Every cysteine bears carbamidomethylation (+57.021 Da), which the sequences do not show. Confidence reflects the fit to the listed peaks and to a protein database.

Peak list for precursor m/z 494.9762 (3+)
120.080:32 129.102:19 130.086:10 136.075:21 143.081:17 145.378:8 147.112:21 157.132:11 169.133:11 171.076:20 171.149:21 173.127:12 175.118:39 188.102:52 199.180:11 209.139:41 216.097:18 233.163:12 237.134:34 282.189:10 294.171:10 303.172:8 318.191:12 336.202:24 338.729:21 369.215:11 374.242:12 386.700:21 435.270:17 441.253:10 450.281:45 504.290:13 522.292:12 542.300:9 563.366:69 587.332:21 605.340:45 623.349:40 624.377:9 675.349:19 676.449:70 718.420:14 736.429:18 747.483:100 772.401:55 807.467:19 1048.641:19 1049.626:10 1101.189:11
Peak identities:
ion	m/z
y1	175.118
y3	450.281
y4	563.366
y4^2	282.189
y5	676.449
y5^2	338.729
y6	747.483
y6^2	374.242
y9	1048.641
b2	237.134
b3	336.202
b4	435.270
b6	623.349
b7	736.429
b8	807.467
b3-H2O	318.191
b5-H2O	504.290
b6-H2O	605.340
b6-H2O^2	303.172
b7-H2O	718.420
a2	209.139
immonium F	120.080
Peptide: HVVVSTIALLFKR (secure)
PTMs: none | Elemental formula: C70H119N19O16 | Theoretical neutral mass: 1481.9082 Da | Share of listed intensity explained: 60% | Cleavages seen: 9 of 12 | Observed mass: 1481.907 Da | Residues the ladder does not order: H1-V2, S5-T6, F11-K12

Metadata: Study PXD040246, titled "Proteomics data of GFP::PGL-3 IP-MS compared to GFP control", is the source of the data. Sample organism: Caenorhabditis elegans. Sample conditions: material: embryos; treatment: heat stress (26 °C); extract: GFP-Trap immunoprecipitation. The digesting enzyme was trypsin. The fragmentation method was HCD, and the measurements were made on Orbitrap Exploris 480.